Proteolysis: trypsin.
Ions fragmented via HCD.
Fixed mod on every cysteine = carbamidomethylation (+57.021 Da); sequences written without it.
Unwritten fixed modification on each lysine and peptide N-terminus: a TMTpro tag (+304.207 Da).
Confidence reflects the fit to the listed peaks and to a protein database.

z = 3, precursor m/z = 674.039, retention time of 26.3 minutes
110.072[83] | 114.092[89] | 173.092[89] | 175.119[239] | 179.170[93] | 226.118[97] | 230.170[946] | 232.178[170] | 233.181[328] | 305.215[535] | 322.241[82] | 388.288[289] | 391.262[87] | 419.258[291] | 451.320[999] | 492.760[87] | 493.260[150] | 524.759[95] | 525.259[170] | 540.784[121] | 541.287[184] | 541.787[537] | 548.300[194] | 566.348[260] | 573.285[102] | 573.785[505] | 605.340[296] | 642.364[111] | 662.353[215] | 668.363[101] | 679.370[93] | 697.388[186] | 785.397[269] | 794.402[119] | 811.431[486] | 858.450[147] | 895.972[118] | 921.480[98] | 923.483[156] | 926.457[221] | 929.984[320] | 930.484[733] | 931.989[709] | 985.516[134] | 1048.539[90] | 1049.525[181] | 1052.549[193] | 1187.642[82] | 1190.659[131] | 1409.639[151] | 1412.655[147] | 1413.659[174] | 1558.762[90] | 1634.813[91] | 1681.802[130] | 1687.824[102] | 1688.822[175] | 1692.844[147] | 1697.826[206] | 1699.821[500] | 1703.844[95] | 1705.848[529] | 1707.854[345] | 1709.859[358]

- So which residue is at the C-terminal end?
  K, that is, lysine.

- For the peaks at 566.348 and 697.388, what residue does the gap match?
  Subtraction gives 131.040, which matches the residue mass of methionine (M) (131.040).

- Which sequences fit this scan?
  1. NENKDNMDK (99%)

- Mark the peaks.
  {"y1": 451.320, "tag ion": 305.215, "y4": 811.431, "b5(2+)": 605.340, "b1": 419.258, "b8(2+)": 785.397, "y2": 566.348, "y5": 926.457, "b2": 548.300, "y3": 697.388, "y4-17": 794.402, "precursor-17(3+)": 668.363, "a1": 391.262}

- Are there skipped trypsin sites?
  1, located after K4.